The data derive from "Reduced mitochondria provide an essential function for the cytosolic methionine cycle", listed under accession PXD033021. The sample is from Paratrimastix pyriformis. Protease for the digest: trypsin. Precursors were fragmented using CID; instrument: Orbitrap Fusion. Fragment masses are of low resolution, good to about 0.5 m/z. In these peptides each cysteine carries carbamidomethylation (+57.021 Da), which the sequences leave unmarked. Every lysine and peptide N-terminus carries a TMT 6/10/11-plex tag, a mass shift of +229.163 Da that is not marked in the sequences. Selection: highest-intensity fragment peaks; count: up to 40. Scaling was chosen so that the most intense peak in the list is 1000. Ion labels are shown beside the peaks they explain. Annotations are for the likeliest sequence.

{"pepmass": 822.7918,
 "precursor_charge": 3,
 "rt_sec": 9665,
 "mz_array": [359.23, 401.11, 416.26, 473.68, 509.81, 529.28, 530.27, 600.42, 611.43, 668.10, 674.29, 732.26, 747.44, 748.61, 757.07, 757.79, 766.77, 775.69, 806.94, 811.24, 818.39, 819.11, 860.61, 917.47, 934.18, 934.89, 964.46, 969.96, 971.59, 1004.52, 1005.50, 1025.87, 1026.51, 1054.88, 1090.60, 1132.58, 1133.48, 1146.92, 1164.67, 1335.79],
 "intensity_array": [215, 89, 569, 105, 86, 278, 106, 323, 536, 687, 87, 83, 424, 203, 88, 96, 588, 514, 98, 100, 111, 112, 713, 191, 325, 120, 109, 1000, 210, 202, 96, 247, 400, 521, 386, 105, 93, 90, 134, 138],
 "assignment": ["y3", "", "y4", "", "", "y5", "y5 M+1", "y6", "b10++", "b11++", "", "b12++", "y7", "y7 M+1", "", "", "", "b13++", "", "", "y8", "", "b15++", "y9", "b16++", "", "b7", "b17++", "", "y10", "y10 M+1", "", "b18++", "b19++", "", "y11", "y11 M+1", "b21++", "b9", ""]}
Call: LYAAQTSAEGLQSVAFALGALR [0.99]
Modifications: only the fixed ones | Elemental formula: C108[13C]4H181N28[15N]O33 | Monoisotopic mass: 2465.3481 Da | Backbone bonds with an ion: 13 of 21 | Taxon: Paratrimastix pyriformis | Order not fixed by the main ion series: L1-S7, A8-E9, A20-L21